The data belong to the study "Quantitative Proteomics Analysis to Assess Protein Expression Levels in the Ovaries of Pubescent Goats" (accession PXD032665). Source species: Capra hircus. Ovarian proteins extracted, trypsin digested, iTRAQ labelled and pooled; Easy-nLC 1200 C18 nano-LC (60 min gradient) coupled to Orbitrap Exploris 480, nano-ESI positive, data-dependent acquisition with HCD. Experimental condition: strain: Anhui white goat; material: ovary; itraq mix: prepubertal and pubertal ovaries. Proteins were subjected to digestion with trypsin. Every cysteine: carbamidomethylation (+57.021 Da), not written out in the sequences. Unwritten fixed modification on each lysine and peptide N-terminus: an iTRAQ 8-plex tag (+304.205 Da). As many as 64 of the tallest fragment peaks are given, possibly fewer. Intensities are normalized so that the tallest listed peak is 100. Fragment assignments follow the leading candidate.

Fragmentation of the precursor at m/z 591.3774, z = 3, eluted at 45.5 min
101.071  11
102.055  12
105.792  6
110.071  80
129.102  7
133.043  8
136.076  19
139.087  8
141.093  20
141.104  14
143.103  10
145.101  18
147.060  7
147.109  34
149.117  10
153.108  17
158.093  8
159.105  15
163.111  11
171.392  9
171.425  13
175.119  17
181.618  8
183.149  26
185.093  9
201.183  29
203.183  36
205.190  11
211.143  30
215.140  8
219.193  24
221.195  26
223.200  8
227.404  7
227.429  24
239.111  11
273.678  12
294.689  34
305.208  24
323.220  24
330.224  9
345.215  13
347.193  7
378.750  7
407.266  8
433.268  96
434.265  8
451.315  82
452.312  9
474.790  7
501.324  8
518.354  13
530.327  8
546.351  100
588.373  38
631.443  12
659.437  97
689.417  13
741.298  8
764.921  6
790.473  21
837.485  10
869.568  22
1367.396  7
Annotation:
imm. Q: 101.07
imm. H: 110.07
LP-CO internal: 183.15
LP internal: 211.14
LT internal: 215.14
TH internal: 239.11
y2^2+: 294.69
whole tag: 305.21
y3^2+: 345.22
b1: 433.27
y1: 451.32
a2: 518.35
b2: 546.35
y2: 588.37
a3: 631.44
b3: 659.44
y3: 689.42
y4: 790.47
b5: 869.57
Suggested sequence: QLLPLLTTHK
Reliability: secure, 99%
Not ruled out: none found
Modified residues: only the fixed ones | Formula: C68[13C]14H142N20[15N]2O20 | Theoretical neutral mass: 1771.1181 Da | Precursor mass error: -4.4 ppm | Matched intensity: 56% | Bonds covered: 8 of 9 | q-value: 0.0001 | Source protein: Tartrate-resistant acid phosphatase type 5 (ACP5, A0A8C2R1Y4) | Location: 231-240 | Species: Capra hircus | Residues the ladder does not order: P4-L5